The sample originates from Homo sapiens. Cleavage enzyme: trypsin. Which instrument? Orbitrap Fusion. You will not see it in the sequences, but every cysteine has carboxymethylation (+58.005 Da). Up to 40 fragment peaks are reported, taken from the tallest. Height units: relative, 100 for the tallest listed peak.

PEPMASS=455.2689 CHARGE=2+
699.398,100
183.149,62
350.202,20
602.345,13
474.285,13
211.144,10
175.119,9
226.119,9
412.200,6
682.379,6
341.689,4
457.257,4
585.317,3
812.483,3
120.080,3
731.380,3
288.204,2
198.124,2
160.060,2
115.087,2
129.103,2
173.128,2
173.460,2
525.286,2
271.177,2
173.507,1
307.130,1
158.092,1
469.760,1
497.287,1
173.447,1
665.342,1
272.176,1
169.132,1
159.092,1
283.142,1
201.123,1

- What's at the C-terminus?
  Residue: arginine (R).

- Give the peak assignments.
    158.092 y1-17
  159.092 immonium W
  175.119 y1
  183.149 a2
  198.124 internal-PQ-28
  211.144 b2
  226.119 internal-PQ
  271.177 y2-17
  288.204 y2
  341.689 y5-17^2+
  350.202 y5^2+
  412.200 internal-PQW
  457.257 y3-17
  474.285 y3
  525.286 internal-IPQW
  585.317 y4-17
  602.345 y4
  682.379 y5-17
  699.398 y5
  812.483 y6

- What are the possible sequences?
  {"PIPQWIR": "99%"}

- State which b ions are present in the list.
  b2.